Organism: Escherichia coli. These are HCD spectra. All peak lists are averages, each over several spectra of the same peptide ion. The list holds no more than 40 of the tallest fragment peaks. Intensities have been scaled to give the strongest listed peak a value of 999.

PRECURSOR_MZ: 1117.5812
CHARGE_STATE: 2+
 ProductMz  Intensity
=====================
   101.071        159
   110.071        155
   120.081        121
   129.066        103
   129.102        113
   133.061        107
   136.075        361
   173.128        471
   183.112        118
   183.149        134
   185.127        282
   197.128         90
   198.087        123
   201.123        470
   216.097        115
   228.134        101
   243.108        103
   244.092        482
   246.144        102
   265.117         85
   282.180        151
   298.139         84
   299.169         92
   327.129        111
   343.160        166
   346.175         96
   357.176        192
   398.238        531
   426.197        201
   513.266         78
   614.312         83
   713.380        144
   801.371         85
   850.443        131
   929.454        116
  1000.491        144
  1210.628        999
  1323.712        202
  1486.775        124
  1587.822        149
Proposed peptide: TVIN(deam)Q(deam)VTYLPIASEVTDVNR (0.20); else HATRLNSMPSAFYSVNLVAR (0.15); else TVINQVTYLPIASEVTDVN(deam)R(cit) (0.10); else TVIN(deam)QVTYLPIASEVTDVNR(cit) (0.05)
Assigned peaks, assuming the first:
mz,ion
136.075,imm. Y
173.128,a2+
183.112,b2-H2O+
201.123,b2+